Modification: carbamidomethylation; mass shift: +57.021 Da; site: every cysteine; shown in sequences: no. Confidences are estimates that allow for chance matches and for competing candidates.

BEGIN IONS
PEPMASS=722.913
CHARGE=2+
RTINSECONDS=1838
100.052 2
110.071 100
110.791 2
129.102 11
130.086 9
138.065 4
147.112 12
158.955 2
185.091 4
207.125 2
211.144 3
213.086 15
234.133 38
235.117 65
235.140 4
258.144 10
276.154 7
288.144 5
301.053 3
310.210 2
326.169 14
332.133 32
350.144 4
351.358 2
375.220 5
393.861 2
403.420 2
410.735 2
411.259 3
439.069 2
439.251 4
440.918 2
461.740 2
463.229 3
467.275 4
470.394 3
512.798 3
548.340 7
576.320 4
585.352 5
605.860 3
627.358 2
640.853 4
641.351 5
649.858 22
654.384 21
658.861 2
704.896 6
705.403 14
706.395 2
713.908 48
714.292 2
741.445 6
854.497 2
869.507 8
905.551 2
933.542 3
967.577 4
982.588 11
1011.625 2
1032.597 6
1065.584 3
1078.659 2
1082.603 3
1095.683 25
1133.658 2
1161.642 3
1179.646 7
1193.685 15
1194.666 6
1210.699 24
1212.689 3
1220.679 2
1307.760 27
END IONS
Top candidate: HPDLIQRPIVEK
Posterior probability: 99%
Modified residues: none
Formula: C65H109N19O18
Share of listed intensity explained: 77%
Backbone bonds with an ion: 10 of 11
Protein match: Arsenate reductase (arsC, A0A0K2GC24)
Protein positions: 88-99
Protein's organism: Nitrospira moscoviensis
Measured neutral mass: 1443.811 Da
Identified fragments: 147.112 y1, 276.154 y2, 375.220 y3, 585.352 y5, 741.445 y6, 869.507 y7, 982.588 y8, 1095.683 y9, 548.340 y9 2+, 1210.699 y10, 605.860 y10 2+, 1307.760 y11, 654.384 y11 2+, 235.117 b2, 350.144 b3, 463.229 b4, 576.320 b5, 649.858 b11 2+, 129.102 y1-H2O, 130.086 y1-NH3, 258.144 y2-H2O, 1078.659 y9-NH3, 1193.685 y10-NH3, 332.133 b3-H2O, 640.853 b11-H2O 2+, 641.351 b11-NH3 2+, 207.125 a2, 713.908 p-H2O 2+, 185.091 internal PD-CO, 211.144 internal PI, 213.086 internal PD, 310.210 internal PIV, 326.169 internal PDL, 439.251 internal PDLI, 110.071 immonium H

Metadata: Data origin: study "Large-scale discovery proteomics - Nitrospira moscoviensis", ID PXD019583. Biological source: Nitrospira moscoviensis. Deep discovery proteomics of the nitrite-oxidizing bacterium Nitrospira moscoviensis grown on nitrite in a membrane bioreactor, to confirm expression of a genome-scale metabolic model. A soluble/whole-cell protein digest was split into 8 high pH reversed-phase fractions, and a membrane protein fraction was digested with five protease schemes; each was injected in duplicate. Sample details: run type: fraction series; strain: M-1; genome: NZ_CP011801.1; material: cells; medium: NOB mineral salts medium with nitrite; setting: membrane bioreactor, steady state; extract: soluble protein fraction, high pH reversed-phase fractionated; fraction: high pH fraction 4. Proteins were proteolysed with trypsin. What were the spectra measured on? Q Exactive.